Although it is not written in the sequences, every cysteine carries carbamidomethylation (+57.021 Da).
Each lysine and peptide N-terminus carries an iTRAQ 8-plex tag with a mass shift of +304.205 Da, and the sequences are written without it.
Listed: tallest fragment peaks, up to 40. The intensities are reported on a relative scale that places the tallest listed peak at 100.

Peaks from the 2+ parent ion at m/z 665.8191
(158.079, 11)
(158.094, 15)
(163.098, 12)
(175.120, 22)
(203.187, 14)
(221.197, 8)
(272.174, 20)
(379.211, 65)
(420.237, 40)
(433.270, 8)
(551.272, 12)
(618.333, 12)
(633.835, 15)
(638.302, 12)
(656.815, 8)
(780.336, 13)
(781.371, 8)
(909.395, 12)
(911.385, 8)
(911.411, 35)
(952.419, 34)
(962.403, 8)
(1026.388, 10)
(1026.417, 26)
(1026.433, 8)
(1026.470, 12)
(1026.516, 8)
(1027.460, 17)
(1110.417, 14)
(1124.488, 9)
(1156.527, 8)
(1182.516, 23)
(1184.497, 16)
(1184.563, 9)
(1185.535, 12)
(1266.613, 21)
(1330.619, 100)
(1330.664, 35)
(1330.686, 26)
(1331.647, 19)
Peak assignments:
175.120 y1
780.336 y6
911.385 y7
420.237 b1
551.272 b2
638.302 b3
1027.460 b6
1156.527 b7
158.094 y1-NH3
656.815 precursor-H2O 2+
1330.619 precursor
Call: DMSM(ox)LEER
Reliability: 98%
Other contenders: -
Chemical formula: C46[13C]7H91N14[15N]O20S2
Calculated monoisotopic mass: 1329.6211 Da
Error: +1.9 ppm
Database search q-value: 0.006
Taxon: Felis catus
Observed mass: 1329.624 Da
Residues the ladder does not order: M4-E6

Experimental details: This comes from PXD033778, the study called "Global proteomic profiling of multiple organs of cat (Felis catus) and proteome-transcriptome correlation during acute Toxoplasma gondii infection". The sample was prepared from Felis catus. Sample conditions: time: 7 days post-infection. Cleavage enzyme: trypsin. Which instrument? TripleTOF 5600.